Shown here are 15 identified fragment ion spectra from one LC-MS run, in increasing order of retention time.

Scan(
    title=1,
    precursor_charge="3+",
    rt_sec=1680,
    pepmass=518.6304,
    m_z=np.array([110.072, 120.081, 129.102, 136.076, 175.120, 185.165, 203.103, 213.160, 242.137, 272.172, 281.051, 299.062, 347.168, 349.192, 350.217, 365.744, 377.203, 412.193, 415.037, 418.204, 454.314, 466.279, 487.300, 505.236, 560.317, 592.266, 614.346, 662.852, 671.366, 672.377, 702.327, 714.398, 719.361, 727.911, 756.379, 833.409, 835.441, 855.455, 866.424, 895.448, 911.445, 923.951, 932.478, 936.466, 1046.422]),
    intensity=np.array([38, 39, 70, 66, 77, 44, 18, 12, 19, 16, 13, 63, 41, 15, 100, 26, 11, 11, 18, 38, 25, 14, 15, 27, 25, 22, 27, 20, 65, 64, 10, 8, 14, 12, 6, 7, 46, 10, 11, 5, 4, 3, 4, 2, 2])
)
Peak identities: y_1 at 175.12 | a_2 at 185.17 | b_2 at 213.16 | y_6 2+ at 350.22 | y_11 2+ at 614.35 | y_12-NH3 2+ at 662.85 | y_12 2+ at 671.37 | y_13 2+ at 727.91 | b_8 at 855.46
Rank 1: VLNGEKVDVRPATR
Estimated confidence: high, 90%

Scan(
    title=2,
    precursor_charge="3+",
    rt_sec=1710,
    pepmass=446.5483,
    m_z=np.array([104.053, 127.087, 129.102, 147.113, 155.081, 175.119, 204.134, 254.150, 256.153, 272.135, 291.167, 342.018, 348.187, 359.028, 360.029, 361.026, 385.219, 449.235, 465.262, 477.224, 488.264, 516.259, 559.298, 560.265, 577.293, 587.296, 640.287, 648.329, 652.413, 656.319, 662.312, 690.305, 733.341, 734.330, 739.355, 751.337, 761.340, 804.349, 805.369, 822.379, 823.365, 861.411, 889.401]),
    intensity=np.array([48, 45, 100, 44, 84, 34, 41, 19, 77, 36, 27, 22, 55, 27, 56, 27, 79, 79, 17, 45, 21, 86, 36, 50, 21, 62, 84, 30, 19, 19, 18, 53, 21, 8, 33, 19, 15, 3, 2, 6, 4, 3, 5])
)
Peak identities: imm(M) at 104.05 | y_1-H2O at 129.10 | y_1 at 147.11 | y_2 at 204.13 | b_2 at 272.14 | y_3 at 291.17 | y_4 at 348.19 | b_3 at 385.22 | y_5 at 449.24 | a_4 at 488.26 | b_4 at 516.26 | a_5 at 559.30 | y_6-NH3 at 560.27 | y_6 at 577.29 | b_5 at 587.30 | y_7 at 648.33 | a_6 at 662.31 | b_6 at 690.31 | y_8 at 751.34 | b_7 at 761.34 | y_9 at 822.38 | a_8 at 861.41 | b_8 at 889.40
Rank 1: RDLMACAQTGSGK
Estimated confidence: very high, 99%

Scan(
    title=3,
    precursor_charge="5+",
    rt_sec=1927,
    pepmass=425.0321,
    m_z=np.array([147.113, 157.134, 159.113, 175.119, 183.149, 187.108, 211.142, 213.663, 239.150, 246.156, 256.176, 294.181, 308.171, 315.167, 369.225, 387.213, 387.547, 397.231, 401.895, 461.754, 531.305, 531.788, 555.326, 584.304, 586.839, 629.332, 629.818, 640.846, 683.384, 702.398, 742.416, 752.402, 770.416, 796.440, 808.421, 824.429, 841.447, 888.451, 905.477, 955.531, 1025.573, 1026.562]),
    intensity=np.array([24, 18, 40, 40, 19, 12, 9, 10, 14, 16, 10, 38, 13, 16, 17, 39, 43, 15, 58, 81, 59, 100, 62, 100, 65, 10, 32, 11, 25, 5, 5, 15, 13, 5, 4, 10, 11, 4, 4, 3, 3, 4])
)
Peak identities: y_1 at 175.12 | b_2-NH3 at 239.15 | b_2 at 256.18 | y_7 3+ at 308.17 | y_3 at 369.23 | y_7 2+ at 461.75 | y_10 2+ at 584.30 | y_11 2+ at 640.85 | b_6 at 683.38 | a_7 at 742.42 | b_7-H2O at 752.40 | b_7 at 770.42 | y_6-NH3 at 808.42 | b_8-NH3 at 824.43 | b_8 at 841.45 | y_7-NH3 at 905.48
Rank 1: VRVVDNSALGSTPYHRPPR
Estimated confidence: high, 90%

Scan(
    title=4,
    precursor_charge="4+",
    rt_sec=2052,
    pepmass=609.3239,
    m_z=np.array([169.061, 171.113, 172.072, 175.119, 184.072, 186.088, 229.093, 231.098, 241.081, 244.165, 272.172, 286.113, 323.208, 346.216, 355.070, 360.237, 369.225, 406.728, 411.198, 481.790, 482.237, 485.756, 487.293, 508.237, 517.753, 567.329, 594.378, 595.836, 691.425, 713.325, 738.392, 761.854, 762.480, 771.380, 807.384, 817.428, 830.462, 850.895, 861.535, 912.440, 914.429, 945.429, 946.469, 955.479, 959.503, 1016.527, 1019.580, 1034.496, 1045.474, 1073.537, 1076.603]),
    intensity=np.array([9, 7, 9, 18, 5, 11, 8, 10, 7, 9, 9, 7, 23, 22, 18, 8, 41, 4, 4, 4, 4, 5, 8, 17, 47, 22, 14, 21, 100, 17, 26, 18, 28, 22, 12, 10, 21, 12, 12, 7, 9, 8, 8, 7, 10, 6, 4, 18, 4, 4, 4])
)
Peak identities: VA internal at 171.11 | GGG internal at 172.07 | y_1 at 175.12 | GGGG internal at 229.09 | TE internal at 231.10 | y_2 at 272.17 | PPK internal at 323.21 | y_6 2+ at 346.22 | y_3 at 369.23 | b_8-H2O 2+ at 406.73 | y_9 2+ at 481.79 | b_5 at 487.29 | y_12 2+ at 567.33 | y_5 at 594.38 | y_13 2+ at 595.84 | y_6 at 691.43 | y_18 2+ at 738.39 | b_8 at 830.46 | y_8 at 861.54 | b_22-NH3 2+ at 912.44 | b_9 at 959.50 | b_10 at 1016.53 | b_11 at 1073.54
Rank 1: KVASTLTEEGGGGGGGGGTVAPPKPPR
Estimated confidence: very high, 99%

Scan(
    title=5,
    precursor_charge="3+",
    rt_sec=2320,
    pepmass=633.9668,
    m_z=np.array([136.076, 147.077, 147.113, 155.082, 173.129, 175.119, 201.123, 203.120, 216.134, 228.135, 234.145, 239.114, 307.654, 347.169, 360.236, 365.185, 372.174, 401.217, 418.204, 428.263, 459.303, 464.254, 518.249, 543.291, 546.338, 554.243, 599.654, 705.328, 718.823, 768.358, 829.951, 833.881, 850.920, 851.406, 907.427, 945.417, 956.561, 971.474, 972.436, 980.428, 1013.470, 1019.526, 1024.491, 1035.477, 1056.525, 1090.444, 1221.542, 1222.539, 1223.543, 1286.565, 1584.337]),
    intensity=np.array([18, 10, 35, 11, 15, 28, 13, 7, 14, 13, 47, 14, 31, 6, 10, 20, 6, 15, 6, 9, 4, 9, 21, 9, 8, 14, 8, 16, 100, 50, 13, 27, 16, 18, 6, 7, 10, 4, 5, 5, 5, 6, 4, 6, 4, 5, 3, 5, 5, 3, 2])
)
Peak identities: imm(Y) at 136.08 | y_1 at 147.11 | IS-CO internal at 173.13 | IS internal at 201.12 | y_2-H2O at 216.13 | NI internal at 228.14 | y_2 at 234.15 | b_5 2+ at 307.65 | y_3 at 365.19 | b_6 2+ at 372.17 | y_4 at 464.25 | b_9 2+ at 554.24 | b_12 2+ at 718.82 | b_13 2+ at 768.36 | b_14 2+ at 833.88
Rank 1: RGREDESYNISEVMSK
Estimated confidence: high, 90%

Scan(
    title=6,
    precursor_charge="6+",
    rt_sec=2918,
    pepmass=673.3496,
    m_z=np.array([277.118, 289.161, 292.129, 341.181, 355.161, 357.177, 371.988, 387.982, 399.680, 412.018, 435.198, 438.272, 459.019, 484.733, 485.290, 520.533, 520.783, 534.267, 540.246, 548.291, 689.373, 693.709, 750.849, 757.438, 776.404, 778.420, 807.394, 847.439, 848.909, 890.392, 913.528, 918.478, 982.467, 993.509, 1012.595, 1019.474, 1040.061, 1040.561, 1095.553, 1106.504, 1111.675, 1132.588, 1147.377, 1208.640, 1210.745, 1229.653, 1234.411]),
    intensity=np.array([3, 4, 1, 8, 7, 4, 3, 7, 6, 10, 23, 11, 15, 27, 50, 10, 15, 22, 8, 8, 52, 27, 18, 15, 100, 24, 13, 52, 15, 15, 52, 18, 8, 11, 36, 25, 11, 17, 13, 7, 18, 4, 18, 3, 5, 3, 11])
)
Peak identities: PQE internal at 355.16 | y_4 at 438.27 | y_18 3+ at 693.71 | b_12 2+ at 750.85 | y_6 at 757.44 | b_13 2+ at 807.39 | b_14-H2O 2+ at 848.91 | b_7 at 890.39 | y_8 at 913.53 | y_9 at 1012.60 | y_18 2+ at 1040.06 | y_18 2+ 13C at 1040.56 | y_10 at 1111.68 | y_11 at 1210.75
Rank 1: KMQQENMKPQEQLTLEPYERDHAVVVGVYRPPPK
Estimated confidence: high, 90%

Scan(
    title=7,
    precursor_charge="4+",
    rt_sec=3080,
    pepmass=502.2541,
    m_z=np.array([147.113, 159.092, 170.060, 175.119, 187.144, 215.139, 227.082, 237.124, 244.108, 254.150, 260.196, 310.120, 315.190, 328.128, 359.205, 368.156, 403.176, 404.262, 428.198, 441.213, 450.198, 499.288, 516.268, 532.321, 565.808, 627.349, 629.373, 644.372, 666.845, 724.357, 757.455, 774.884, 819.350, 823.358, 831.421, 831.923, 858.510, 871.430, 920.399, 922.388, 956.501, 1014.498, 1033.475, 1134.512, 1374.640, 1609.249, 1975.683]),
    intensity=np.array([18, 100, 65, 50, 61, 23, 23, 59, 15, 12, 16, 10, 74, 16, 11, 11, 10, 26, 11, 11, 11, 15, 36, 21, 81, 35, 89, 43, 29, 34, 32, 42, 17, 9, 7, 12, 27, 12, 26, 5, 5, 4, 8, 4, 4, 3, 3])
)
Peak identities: imm(W) at 159.09 | y_1 at 175.12 | TL-CO internal at 187.14 | TL internal at 215.14 | b_2 at 244.11 | y_5 2+ at 315.19 | MRD internal at 403.18 | y_3 at 404.26 | y_8 2+ at 516.27 | y_4 at 532.32 | y_9 2+ at 565.81 | y_5 at 629.37 | y_11 2+ at 666.85 | y_12 2+ at 724.36 | y_13 2+ at 774.88 | y_14 2+ at 831.42 | y_14 2+ 13C at 831.92
Rank 1: WGTLTDCVVMRDPQTKR
Estimated confidence: very high, 99%

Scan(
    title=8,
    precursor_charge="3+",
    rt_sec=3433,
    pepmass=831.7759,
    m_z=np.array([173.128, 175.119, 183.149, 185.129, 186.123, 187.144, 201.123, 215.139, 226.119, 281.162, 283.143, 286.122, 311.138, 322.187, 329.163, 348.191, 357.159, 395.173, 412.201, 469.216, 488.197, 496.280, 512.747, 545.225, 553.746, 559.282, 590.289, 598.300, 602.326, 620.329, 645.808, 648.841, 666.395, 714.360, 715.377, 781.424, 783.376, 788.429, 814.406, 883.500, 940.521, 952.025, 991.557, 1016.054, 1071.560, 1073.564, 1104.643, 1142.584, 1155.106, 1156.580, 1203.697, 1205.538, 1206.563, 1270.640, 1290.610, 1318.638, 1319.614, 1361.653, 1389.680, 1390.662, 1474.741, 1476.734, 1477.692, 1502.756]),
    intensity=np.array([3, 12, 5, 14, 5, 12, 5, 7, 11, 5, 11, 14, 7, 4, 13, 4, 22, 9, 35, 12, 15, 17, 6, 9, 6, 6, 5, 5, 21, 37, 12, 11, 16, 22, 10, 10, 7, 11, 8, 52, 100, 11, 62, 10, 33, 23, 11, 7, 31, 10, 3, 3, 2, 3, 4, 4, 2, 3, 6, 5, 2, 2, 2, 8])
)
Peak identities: b_2 at 185.13 | b_3 at 348.19 | y_8 2+ at 496.28 | b_11 2+ at 645.81 | y_5 at 666.40 | y_6 at 781.42 | y_8 at 991.56 | y_17 2+ at 1016.05 | y_18 2+ at 1073.56 | y_9 at 1104.64 | y_19 2+ at 1155.11 | y_10 at 1203.70 | b_11 at 1290.61 | b_12 at 1389.68 | b_13 at 1502.76
Rank 1: AIYDETQGRQQVLPLDSIYRK
Estimated confidence: high, 90%

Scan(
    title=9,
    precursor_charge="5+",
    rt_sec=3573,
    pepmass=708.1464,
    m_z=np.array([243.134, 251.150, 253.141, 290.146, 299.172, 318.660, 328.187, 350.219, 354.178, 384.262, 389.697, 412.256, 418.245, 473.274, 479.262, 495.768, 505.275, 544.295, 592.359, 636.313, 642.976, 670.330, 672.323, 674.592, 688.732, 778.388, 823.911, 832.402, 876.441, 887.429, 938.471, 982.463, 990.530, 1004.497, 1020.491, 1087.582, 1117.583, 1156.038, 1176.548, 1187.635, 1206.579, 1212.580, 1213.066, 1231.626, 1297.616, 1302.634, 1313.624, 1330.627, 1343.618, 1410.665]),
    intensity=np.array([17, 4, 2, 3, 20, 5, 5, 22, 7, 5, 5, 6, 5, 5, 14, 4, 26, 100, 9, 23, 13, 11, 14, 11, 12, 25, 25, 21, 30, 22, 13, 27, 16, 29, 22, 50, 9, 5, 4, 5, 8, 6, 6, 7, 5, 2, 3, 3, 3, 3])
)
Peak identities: y_4 2+ at 253.14 | y_2 at 290.15 | y_5 2+ at 318.66 | b_3 at 350.22 | y_6 2+ at 354.18 | y_7 2+ at 389.70 | y_3 at 418.25 | b_4 at 479.26 | y_4 at 505.28 | y_5 at 636.31 | y_12 2+ at 672.32 | y_7 at 778.39 | b_16 2+ at 823.91 | b_25 3+ at 887.43 | y_28 3+ at 982.46 | y_11 at 1206.58 | b_25 2+ at 1330.63
Rank 1: VHIEIGPDGRVTGEADVEFATHEEAVAAMSKDR
Estimated confidence: high, 90%

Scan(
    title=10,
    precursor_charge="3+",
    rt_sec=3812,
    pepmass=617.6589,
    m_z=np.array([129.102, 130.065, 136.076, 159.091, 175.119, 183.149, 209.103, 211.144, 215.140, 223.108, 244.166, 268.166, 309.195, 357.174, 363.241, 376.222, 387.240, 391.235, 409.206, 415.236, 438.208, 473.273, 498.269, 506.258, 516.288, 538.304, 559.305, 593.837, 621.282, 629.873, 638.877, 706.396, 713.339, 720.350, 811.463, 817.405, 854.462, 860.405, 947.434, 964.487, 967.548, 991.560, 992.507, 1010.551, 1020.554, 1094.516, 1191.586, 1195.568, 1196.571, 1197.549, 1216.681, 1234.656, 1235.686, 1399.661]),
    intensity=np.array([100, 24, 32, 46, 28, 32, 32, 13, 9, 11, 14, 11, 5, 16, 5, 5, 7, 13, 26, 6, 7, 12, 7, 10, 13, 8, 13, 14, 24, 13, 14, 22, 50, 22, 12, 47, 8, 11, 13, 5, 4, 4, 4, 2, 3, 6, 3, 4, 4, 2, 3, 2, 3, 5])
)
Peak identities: y_1-H2O at 129.10 | y_6 2+ at 357.17 | y_3 at 376.22 | y_6 at 713.34 | y_7 at 860.41 | y_8 at 947.43 | b_9 at 991.56 | y_9 at 1094.52 | y_10 at 1195.57 | y_10 13C at 1196.57 | b_11 at 1235.69 | y_12 at 1399.66
Rank 1: KLPLGFTFSFPCHQTK
Estimated confidence: high, 90%

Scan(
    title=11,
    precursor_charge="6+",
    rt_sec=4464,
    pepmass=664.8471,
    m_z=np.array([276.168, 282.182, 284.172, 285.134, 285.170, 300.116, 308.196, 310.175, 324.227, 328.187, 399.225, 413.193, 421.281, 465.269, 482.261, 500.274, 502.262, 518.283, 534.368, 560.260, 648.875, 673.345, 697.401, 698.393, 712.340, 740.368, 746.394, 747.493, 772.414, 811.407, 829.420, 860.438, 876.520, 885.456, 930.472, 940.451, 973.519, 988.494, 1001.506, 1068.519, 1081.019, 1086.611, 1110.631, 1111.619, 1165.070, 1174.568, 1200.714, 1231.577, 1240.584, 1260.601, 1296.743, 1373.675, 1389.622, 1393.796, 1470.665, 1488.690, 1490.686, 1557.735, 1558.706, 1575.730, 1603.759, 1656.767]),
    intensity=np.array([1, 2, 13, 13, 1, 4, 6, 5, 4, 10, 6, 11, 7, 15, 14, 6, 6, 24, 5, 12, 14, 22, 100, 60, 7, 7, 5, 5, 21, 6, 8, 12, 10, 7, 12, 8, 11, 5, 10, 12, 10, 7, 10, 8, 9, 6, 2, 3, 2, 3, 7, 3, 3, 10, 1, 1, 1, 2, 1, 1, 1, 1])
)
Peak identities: y_2 at 284.17 | b_2 at 285.13 | IPP internal at 308.20 | PLL internal at 324.23 | b_3 at 413.19 | IPPL internal at 421.28 | y_12 3+ at 465.27 | y_4-H2O at 500.27 | y_4 at 518.28 | PPLLL internal at 534.37 | b_4 at 560.26 | y_11 2+ at 648.88 | b_5 at 673.35 | y_12 2+ at 697.40 | y_6 at 746.39 | b_6 at 772.41 | y_7 at 860.44 | y_8 at 973.52 | b_8 at 988.49 | b_19 2+ at 1081.02 | y_9 at 1086.61 | b_21-H2O 2+ at 1165.07 | y_11 at 1296.74 | y_12 at 1393.80
Rank 1: FHQFLVSETESGNISRQEAVSMIPPLLLNVEPHHK
Estimated confidence: high, 90%

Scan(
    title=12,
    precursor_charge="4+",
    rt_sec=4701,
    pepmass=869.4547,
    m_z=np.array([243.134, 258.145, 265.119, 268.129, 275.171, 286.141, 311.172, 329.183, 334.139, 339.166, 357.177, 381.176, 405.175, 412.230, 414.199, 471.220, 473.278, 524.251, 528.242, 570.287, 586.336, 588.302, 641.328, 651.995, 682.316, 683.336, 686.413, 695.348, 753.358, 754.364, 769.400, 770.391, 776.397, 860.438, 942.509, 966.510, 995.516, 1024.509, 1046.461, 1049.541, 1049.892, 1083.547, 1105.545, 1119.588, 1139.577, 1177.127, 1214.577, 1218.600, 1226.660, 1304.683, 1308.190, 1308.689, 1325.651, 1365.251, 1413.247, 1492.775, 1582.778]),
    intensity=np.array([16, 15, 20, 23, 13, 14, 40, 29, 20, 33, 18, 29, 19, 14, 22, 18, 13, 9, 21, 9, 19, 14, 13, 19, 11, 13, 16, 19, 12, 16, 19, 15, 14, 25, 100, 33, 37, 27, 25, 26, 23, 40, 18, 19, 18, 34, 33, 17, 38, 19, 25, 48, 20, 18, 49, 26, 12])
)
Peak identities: y_2-NH3 at 258.15 | TY internal at 265.12 | y_2 at 275.17 | b_3-H2O at 311.17 | b_3 at 329.18 | y_3 at 412.23 | PLYV internal at 473.28 | y_9 2+ at 570.29 | PLYVD internal at 588.30 | y_5 at 641.33 | y_6 at 769.40 | b_8 at 860.44 | y_24 3+ at 942.51 | y_27 3+ at 1049.54 | b_10-NH3 at 1105.55 | y_19 2+ at 1119.59 | y_9 at 1139.58 | y_20 2+ at 1177.13 | y_21 2+ at 1226.66 | y_22 2+ at 1308.19 | y_22 2+ 13C at 1308.69 | y_11 at 1325.65 | y_24 2+ at 1413.25 | y_13 at 1582.78
Rank 1: NLTYSAPLYVDITKTVIKEGEEQLQTQHQK
Estimated confidence: high, 90%

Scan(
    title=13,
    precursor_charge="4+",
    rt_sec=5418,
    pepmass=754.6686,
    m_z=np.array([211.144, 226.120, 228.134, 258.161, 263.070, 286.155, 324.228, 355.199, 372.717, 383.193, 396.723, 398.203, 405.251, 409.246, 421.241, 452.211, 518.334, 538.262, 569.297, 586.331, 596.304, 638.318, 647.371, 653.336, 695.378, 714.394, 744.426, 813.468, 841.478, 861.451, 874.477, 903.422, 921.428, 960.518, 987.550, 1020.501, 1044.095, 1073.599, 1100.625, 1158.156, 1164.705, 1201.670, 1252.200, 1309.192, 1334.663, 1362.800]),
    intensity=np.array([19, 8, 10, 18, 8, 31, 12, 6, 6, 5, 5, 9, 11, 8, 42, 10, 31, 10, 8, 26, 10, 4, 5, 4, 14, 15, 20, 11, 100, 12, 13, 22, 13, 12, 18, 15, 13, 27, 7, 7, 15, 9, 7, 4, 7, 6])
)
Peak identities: a_2 at 258.16 | b_2 at 286.16 | y_15 2+ at 874.48 | y_17 2+ at 987.55 | y_18 2+ at 1044.10 | y_19 2+ at 1100.63 | y_20 2+ at 1158.16 | y_21 2+ at 1201.67 | y_22 2+ at 1252.20 | y_23 2+ at 1309.19
Rank 1: VWINTSDIILIGLRDYQDNKADVILK
Estimated confidence: high, 90%

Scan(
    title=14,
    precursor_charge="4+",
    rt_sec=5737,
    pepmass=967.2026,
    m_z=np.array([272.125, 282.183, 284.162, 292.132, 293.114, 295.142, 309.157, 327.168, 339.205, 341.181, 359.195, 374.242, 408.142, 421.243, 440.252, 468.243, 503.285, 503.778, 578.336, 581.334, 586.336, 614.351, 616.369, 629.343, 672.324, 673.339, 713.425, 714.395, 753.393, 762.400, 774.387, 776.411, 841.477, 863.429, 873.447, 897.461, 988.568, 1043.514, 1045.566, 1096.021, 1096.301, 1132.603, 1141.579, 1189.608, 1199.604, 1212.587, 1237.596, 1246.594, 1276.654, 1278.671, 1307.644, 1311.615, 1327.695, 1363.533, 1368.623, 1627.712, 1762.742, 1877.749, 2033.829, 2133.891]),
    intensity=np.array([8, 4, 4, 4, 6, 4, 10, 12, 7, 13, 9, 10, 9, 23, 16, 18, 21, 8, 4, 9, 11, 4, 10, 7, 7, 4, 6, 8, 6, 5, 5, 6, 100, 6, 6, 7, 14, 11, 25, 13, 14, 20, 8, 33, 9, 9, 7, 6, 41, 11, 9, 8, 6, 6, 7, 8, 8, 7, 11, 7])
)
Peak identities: GVD internal at 272.13 | SGF internal at 292.13 | EY internal at 293.11 | PQI internal at 339.21 | b_4-H2O at 341.18 | b_4 at 359.20 | y_3 at 374.24 | YDE internal at 408.14 | y_7 2+ at 421.24 | b_5-H2O at 440.25 | PQIE internal at 468.24 | y_4 at 503.29 | PQIEI internal at 581.33 | b_7 at 614.35 | y_5 at 616.37 | b_15 2+ at 774.39 | y_7 at 841.48 | y_9 at 1045.57 | y_10 at 1132.60 | y_11 at 1189.61 | b_13 at 1276.65
Rank 1: GTISVGVDATDLFDRYDEEYEDVSGSGFPQIEINK
Estimated confidence: high, 90%

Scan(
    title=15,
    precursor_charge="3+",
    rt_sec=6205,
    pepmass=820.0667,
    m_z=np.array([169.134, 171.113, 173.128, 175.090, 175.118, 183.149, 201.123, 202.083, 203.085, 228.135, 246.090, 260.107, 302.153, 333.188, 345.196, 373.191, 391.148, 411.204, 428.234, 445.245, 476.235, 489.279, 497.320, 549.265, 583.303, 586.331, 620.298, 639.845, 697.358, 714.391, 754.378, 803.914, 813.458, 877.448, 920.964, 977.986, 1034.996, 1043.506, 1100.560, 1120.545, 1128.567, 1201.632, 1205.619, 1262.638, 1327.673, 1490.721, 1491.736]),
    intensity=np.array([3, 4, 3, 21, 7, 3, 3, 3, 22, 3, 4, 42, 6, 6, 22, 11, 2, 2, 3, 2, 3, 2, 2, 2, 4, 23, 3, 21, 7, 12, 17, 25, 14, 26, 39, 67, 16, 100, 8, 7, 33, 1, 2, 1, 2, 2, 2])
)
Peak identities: GI internal at 171.11 | a_2 at 175.09 | y_1 at 175.12 | NS internal at 202.08 | b_2 at 203.09 | MN internal at 246.09 | b_3 at 260.11 | MGI internal at 302.15 | y_3 at 333.19 | a_4 at 345.20 | b_4 at 373.19 | y_8 2+ at 445.25 | y_5 at 549.27 | y_10 2+ at 583.30 | y_6 at 620.30 | y_11 2+ at 639.85 | y_12 2+ at 697.36 | y_13 2+ at 754.38 | y_14 2+ at 803.91 | y_15 2+ at 877.45 | y_16 2+ at 920.96 | y_17 2+ at 977.99 | y_18-NH3 2+ at 1035.00 | y_18 2+ at 1043.51 | y_20 2+ at 1128.57 | y_13-NH3 at 1490.72 | y_13-NH3 13C at 1491.74
Rank 1: AMGIMNSFVNDIFERIASEASR
Estimated confidence: very high, 99%

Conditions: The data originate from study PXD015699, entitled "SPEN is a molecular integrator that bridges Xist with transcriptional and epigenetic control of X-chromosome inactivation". Species of origin: Mus musculus. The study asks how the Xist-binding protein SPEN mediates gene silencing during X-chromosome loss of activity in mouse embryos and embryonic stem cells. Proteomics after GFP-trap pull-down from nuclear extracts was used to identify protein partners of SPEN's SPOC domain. Proteolysis was carried out with trypsin. Acquired on Q Exactive HF-X with HCD.